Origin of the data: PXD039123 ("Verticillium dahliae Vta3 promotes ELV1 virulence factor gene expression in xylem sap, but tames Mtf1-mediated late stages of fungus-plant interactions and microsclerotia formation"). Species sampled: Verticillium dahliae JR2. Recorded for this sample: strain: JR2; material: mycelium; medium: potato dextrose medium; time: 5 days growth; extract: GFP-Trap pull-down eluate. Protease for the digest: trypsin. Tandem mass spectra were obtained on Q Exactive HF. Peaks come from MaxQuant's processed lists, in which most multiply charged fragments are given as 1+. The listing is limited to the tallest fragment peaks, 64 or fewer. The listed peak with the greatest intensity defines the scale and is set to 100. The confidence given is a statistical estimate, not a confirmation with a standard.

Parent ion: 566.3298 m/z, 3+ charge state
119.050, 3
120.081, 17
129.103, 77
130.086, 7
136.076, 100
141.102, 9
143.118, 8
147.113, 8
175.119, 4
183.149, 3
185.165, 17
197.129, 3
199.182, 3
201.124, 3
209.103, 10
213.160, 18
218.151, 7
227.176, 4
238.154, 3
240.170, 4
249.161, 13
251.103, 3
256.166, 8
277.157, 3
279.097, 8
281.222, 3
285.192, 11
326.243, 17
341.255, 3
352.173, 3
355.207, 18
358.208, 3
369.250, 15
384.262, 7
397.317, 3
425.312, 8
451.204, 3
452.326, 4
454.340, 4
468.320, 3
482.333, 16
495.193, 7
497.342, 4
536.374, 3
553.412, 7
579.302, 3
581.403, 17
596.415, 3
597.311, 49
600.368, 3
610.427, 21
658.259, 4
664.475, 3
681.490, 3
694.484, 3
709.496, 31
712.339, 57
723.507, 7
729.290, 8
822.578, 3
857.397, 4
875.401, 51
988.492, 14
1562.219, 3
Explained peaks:
147.113 → y(1)
218.151 → y(2)
355.207 → y(3)
597.311 → y(6)
712.339 → y(7)
875.401 → y(8)
988.492 → y(9)
285.192 → b(2)
384.262 → b(3)
497.342 → b(4)
610.427 → b(5)
709.496 → b(6)
822.578 → b(7)
130.086 → y(1)-NH3
201.124 → y(2)-NH3
857.397 → y(8)-H2O
240.170 → b(4)-H2O^2+
129.103 → a(1)
185.165 → internal VL-CO
199.182 → internal LL-CO
209.103 → internal HA
213.160 → internal VL
227.176 → internal LL
249.161 → internal LY-CO
251.103 → internal YD-CO
277.157 → internal LY
279.097 → internal YD
326.243 → internal VLL
341.255 → internal KVL
425.312 → internal VLLV
454.340 → internal KVLL
136.076 → Y immonium
Plausible peptides: {"(cam)-VKVLLVLYDGGQHAK": "60%", "VK(cam)VLLVLYDGGQHAK": "10%"}
Too few site-determining ions to place the modification firmly.
Measured neutral mass: 1695.968 Da